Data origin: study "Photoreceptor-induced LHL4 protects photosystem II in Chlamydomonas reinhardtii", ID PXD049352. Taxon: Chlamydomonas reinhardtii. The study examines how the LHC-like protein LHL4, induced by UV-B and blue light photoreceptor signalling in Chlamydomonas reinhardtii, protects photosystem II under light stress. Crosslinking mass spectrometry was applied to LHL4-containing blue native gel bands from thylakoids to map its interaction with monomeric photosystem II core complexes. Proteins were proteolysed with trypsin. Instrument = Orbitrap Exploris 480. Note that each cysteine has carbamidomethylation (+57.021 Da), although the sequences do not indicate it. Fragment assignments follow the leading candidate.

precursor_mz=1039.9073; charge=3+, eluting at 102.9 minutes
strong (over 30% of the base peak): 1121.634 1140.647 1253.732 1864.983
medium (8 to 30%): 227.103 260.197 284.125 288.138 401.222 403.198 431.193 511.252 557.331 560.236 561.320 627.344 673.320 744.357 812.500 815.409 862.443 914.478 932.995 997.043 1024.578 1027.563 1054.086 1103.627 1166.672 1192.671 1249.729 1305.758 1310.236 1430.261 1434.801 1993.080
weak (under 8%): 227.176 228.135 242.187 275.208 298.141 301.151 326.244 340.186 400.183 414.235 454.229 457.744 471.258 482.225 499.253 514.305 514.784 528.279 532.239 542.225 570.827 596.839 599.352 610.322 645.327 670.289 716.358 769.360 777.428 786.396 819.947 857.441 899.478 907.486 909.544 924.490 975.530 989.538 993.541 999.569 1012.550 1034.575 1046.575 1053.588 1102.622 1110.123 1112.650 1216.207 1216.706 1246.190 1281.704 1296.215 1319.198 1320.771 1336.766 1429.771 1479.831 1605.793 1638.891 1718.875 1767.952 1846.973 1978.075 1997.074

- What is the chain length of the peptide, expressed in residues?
  A total of 29 residues.

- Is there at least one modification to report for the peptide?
  No reportable modification.

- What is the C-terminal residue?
  The residue is lysine (K).

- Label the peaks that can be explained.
  260.20 = y_2 +IK; 557.33 = y_5 +PAE; 812.50 = y_7 +RV; 1024.58 = y_9 +PD; 1121.63 = y_10 +P; 561.32 = y_10^2+; 1192.67 = y_11 +A; 596.84 = y_11^2+; 1305.76 = y_12 +L; 1434.80 = y_13 +E; 1638.89 = y_15 +GF; 819.95 = y_15^2+; 1864.98 = y_17 +PE; 933.00 = y_17^2+; 1978.08 = y_18 +L; 989.54 = y_18^2+; 1102.62 = y_20^2+ +LI; 1246.19 = y_23^2+ +GMV; 301.15 = b_3 +KGD; 414.24 = b_4 +L; 528.28 = b_5 +N; 627.34 = b_6 +V; 815.41 = b_8 +GM; 914.48 = b_9 +V; 457.74 = b_9^2+; 1027.56 = b_10 +L; 1140.65 = b_11 +I; 570.83 = b_11^2+; 1253.73 = b_12 +L; 1479.83 = b_14 +PE; 1997.07 = b_19; 1429.77 = b_27^2+; 242.19 = y_2-H2O; 1103.63 = y_10-H2O; 1846.97 = y_17-H2O; 924.49 = y_17-NH3^2+; 284.13 = b_3-NH3; 511.25 = b_5-NH3; 610.32 = b_6-NH3; 599.35 = a_6; 999.57 = a_10; 1112.65 = a_11; 227.10 = PE internal; 227.18 = LI internal; 228.14 = LN internal; 288.14 = VGM internal; 298.14 = PAE internal; 326.24 = VLI internal; 340.19 = LPE internal; 400.18 = GDLN internal; 401.22 = GMVL internal; 431.19 = PEGF internal; 560.24 = PEGFE internal; 673.32 = PEGFEL internal; 1430.26 = b_27^2+ M+1

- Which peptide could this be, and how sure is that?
  KGDLNVGMVLILPEGFELAPPDRVPAEIK (prob. 99%)

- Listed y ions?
  y2, y5, y7, y9, y10, y11, y12, y13, y15, y17, y18, y20 and y23.

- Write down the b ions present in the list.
  b3, b4, b5, b6, b8, b9, b10, b11, b12, b14, b19 and b27.

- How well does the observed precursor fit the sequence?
  Calculated m/z 1039.9054 implies an error of +1.8 ppm.

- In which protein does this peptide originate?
  Cytochrome f (petA, P23577), residues 97 to 125.